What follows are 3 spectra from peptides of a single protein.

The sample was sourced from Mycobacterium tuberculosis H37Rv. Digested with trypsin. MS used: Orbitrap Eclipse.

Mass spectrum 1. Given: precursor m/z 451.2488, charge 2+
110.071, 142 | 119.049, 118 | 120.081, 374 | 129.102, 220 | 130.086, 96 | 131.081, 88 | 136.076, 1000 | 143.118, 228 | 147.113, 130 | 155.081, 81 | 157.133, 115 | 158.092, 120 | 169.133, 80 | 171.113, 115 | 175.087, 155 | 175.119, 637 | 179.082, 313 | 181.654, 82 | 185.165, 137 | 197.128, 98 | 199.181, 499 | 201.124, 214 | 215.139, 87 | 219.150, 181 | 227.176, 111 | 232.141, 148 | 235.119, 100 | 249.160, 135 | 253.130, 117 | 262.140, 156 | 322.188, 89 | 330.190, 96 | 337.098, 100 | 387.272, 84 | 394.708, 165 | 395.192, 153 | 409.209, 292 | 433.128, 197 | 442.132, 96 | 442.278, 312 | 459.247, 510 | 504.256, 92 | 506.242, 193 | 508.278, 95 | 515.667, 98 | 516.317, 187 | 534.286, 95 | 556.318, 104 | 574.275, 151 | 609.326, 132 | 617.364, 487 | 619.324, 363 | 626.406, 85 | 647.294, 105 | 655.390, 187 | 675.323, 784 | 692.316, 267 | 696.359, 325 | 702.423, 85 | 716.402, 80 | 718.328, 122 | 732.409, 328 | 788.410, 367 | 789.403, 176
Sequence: ILTDHFR
Confidence: 99%
Annotation: 110.07 (H immonium), 120.08 (F immonium), 158.09 (y1-NH3+), 175.12 (y1+), 199.18 (a2+), 227.18 (b2+), 322.19 (y2+), 394.71 (y6++), 459.25 (y3+), 574.28 (y4+), 675.32 (y5+), 788.41 (y6+)

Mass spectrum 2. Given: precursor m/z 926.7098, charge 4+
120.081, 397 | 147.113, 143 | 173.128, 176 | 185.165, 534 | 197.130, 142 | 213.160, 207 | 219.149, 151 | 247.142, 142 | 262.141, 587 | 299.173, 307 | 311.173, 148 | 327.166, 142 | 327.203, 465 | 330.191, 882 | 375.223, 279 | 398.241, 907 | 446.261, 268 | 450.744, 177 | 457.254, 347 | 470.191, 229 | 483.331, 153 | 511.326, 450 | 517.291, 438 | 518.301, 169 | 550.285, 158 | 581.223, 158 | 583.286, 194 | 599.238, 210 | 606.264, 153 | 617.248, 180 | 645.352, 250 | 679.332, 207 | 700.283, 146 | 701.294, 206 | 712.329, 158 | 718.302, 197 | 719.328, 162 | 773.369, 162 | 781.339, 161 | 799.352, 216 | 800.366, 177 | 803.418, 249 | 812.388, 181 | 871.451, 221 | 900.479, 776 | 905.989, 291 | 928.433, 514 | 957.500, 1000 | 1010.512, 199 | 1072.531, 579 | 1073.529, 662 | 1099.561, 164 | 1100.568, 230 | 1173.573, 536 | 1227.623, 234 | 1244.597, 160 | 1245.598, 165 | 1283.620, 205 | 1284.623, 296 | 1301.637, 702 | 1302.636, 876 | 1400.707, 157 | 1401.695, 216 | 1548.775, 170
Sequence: VINAITEETGAQISIEDDGTVFVGATDGPSAQAAIDK
Confidence: 99%
Annotation: 120.08 (F immonium), 147.11 (y1+), 185.17 (a2+), 213.16 (b2+), 219.15 (VF-CO internal), 247.14 (VF internal), 262.14 (y2+), 299.17 (INA internal), 327.20 (b3+), 375.22 (y3+), 398.24 (b4+), 446.26 (y4+), 450.74 (y9++), 483.33 (a5+), 511.33 (b5+), 517.29 (y5+), 645.35 (y6+), 803.42 (y8+), 900.48 (y9+), 957.50 (y10+), 1010.51 (b10-H2O+), 1072.53 (y11+), 1073.53 (y11+ 13C), 1099.56 (b11+), 1173.57 (y12+), 1227.62 (b12+), 1244.60 (y13+), 1245.60 (y13+ 13C), 1283.62 (y14-H2O+), 1284.62 (y14-NH3+), 1301.64 (y14+), 1302.64 (y14+ 13C), 1400.71 (y15+)

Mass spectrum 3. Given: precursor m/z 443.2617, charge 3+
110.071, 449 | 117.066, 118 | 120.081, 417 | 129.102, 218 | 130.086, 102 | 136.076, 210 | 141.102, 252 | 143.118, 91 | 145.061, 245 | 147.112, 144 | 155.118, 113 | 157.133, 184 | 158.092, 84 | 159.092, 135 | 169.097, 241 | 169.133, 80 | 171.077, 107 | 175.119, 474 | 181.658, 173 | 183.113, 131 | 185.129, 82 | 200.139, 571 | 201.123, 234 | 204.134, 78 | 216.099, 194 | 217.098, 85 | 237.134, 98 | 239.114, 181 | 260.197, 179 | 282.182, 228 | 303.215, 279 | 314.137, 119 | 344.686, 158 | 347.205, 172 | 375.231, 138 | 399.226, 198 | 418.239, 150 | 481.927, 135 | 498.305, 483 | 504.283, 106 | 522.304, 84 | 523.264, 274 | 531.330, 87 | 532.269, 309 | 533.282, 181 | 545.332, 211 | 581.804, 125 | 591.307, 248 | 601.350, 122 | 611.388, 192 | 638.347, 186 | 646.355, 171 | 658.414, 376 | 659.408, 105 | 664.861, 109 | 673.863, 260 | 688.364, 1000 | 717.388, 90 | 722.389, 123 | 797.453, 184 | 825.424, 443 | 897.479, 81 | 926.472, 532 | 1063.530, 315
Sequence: LRVEIADIDKR
Confidence: 99%
Annotation: 158.09 (y1-NH3+), 175.12 (y1+), 303.22 (y2+), 399.23 (b7++), 418.24 (y3+), 498.31 (b4+), 504.28 (b9-H2O++), 531.33 (y4+), 611.39 (b5+), 646.36 (y5+), 717.39 (y6+), 797.45 (b7+)
Apparently also in the isolation window: SGALPALVHTHPSETVR (4+, m/z 443.74): 145.06 (b2+), 216.10 (b3+), 591.31 (y5+), 688.36 (y6+), 825.42 (y7+), 926.47 (y8+), 1063.53 (y9+)

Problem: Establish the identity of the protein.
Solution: Polyribonucleotide nucleotidyltransferase (pnp, P9WI57).

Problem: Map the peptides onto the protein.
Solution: ILTDHFR (340-346), VINAITEETGAQISIEDDGTVFVGATDGPSAQAAIDK (617-653), LRVEIADIDKR (717-727).

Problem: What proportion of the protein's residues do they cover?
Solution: Of the 752 residues in the protein, the peptides cover 55, or 7%.